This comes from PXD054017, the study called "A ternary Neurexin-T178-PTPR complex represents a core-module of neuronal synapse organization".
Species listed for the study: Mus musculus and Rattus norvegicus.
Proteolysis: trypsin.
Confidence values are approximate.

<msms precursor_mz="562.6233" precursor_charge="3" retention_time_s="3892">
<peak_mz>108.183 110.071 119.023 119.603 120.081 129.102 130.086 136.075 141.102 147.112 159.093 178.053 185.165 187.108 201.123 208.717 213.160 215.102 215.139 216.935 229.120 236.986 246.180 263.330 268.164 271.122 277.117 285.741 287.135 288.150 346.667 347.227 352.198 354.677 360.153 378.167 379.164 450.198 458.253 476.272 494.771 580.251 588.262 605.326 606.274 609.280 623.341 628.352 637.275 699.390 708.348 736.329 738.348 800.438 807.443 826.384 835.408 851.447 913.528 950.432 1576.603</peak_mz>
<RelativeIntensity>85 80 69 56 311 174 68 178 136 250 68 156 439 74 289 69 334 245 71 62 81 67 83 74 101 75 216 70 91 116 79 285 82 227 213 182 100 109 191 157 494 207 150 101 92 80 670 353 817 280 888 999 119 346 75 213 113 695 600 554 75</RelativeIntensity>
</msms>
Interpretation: MRYEGVVDIFQ(+0.98)TVK (very high)
Modified residues: deamidation on Q11
Formula: C76H120N18O23S
Theoretical neutral mass: 1684.8494 Da
Mass error: -0.8 ppm
Order not shown by the fragments: M1-R2, Y3-E4
Peak identities: 147.11 is y1, 246.18 is y2, 347.23 is y3, 476.27 is y4, 623.34 is y5, 851.45 is y7, 288.15 is b2, 580.25 is b4, 637.28 is b5, 835.41 is b7, 950.43 is b8, 129.10 is y1-18, 130.09 is y1-17, 458.25 is y4-18, 605.33 is y5-18, 271.12 is b2-17, 609.28 is a5, 360.15 is int(FQ(+0.98)T-18), 378.17 is int(FQ(+0.98)T), 120.08 is immonium F, 136.08 is immonium Y